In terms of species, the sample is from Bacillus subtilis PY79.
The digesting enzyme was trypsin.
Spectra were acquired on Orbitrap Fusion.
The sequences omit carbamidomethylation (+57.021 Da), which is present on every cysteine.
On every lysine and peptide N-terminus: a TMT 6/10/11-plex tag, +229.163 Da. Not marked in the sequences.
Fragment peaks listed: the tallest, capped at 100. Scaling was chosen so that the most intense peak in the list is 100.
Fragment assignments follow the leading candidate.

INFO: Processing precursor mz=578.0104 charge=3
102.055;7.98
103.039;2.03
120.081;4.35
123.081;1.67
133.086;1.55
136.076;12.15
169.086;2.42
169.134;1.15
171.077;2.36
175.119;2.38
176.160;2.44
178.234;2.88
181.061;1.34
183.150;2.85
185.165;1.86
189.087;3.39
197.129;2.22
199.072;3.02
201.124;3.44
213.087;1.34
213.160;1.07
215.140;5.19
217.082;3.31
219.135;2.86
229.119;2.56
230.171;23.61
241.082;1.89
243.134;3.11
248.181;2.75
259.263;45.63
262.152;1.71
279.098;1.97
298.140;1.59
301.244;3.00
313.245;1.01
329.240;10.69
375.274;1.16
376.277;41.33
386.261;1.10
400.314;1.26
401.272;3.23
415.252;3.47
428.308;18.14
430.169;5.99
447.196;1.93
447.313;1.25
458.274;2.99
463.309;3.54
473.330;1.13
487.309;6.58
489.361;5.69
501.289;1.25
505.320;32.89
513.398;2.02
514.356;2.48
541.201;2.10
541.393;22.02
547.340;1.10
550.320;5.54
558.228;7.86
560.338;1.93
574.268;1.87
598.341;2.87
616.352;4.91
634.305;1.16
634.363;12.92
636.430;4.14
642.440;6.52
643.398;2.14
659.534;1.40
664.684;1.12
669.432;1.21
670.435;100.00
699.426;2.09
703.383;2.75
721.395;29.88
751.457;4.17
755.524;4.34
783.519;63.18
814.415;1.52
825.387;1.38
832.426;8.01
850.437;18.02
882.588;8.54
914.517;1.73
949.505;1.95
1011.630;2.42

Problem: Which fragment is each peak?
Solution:
y1: 376.277
y2: 505.320
y3: 634.363
y4: 721.395
y5: 850.437
y6: 949.505
b1: 329.240
b2: 428.308
b3: 541.393
b4: 670.435
b5: 783.519
b6: 882.588
b7: 1011.630
y2-18: 487.309
y3-18: 616.352
y4-18: 703.383
y5-18: 832.426
a1: 301.244
a2: 400.314
a3: 513.398
a4: 642.440
a5: 755.524
internal-VI-28: 185.165
internal-ES-28: 189.087
internal-ES-18: 199.072
internal-VE-28: 201.124
internal-VI: 213.160
internal-IE-28: 215.140
internal-ES: 217.082
internal-VE: 229.119
internal-IE: 243.134
Imm-E: 102.055
whole tag: 230.171

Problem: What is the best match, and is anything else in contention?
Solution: VVIELVESEEK [99%]

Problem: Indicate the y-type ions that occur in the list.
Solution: y1, y2, y3, y4, y5 and y6.

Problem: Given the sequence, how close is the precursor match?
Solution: The calculated m/z is 578.0097, so the error is +1.3 ppm.

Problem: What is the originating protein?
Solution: Co-chaperonin GroES (groES, P28599), residues 9 to 19.

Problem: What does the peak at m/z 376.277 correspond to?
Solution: Assignment for m/z 376.277: y1, i.e. the last residue (K), charge 1+.